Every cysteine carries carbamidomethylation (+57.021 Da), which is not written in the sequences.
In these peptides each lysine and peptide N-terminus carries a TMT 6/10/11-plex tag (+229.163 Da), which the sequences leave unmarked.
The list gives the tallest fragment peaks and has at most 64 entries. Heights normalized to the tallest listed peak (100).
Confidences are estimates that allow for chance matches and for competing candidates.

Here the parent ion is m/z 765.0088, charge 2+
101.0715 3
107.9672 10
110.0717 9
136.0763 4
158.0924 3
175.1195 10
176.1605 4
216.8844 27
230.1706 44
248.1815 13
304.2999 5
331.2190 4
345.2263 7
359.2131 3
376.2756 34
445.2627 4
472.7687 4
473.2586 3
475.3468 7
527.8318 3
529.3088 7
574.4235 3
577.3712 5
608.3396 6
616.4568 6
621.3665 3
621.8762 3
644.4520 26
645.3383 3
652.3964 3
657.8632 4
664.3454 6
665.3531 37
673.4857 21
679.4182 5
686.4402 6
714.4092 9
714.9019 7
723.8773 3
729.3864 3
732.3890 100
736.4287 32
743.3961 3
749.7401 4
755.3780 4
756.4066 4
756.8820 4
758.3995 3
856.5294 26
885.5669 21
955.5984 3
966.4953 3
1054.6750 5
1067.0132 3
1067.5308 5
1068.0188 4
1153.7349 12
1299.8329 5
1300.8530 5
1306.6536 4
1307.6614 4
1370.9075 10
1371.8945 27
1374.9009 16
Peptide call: GKPDVVVK - very high, 99%
PTMs: only the fixed ones; Formula: C62[13C]12H128N13[15N]3O17; Theoretical neutral mass: 1527.9957 Da; Matched intensity: 32%; Cleavages seen: 5 of 7; From protein: Acetyl-CoA acetyltransferase, mitochondrial (Acat1, P17764); Location: 241-248; Stretches of unproven order: G1-K2, P3-D4
Peak identities:
ion	m/z
tag ion	230.17
y1	376.28
y2	475.35
b6(2+)	527.83
y3	574.42
b7(2+)	577.37
a2	616.46
b2	644.45
y4	673.49
b4	856.53
y6	885.57
b5	955.60
b6	1054.68
b7	1153.73

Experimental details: Source organism: Rattus norvegicus. Recorded for this sample: material: adenohypophysis; multiplexed conditions: negative control and GnRH (gonadorelin) treated. enzyme=trypsin. Run on Q Exactive HF, fragmented with HCD.